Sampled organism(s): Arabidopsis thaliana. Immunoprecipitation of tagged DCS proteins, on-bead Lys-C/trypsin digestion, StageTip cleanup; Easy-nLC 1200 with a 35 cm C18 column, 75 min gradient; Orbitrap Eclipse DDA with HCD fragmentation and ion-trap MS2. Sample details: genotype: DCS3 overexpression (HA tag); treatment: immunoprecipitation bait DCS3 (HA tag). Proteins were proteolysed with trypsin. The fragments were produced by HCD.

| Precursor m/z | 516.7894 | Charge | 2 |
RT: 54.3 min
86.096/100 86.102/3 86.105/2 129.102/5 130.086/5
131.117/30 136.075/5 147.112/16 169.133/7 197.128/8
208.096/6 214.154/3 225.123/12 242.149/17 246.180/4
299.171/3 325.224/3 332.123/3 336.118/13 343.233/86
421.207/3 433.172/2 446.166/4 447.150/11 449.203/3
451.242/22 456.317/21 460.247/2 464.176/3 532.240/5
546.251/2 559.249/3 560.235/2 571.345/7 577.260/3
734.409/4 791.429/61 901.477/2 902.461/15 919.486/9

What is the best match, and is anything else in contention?
IQGYDIPVK, high, 99%

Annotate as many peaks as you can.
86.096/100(imm. L/I) 86.102/3(unassigned) 86.105/2(unassigned) 129.102/5(y1-H2O) 130.086/5(y1-NH3)
131.117/30(unassigned) 136.075/5(imm. Y) 147.112/16(y1) 169.133/7(int. PV-CO) 197.128/8(int. PV)
208.096/6(unassigned) 214.154/3(a2) 225.123/12(b2-NH3) 242.149/17(b2) 246.180/4(y2)
299.171/3(b3) 325.224/3(y3-H2O) 332.123/3(unassigned) 336.118/13(int. GYD) 343.233/86(y3)
421.207/3(unassigned) 433.172/2(unassigned) 446.166/4(unassigned) 447.150/11(unassigned) 449.203/3(int. GYDI)
451.242/22(y8-H2O++) 456.317/21(y4) 460.247/2(y8++) 464.176/3(int. QGYD) 532.240/5(unassigned)
546.251/2(unassigned) 559.249/3(b5-H2O) 560.235/2(b5-NH3) 571.345/7(y5) 577.260/3(b5)
734.409/4(y6) 791.429/61(y7) 901.477/2(y8-H2O) 902.461/15(y8-NH3) 919.486/9(y8)

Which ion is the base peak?
The ion imm. L/I gives the peak at m/z 86.096; it corresponds to the immonium ion of leucine or isoleucine.

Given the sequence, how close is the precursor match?
With a calculated m/z of 516.7898, the error comes to -0.9 ppm.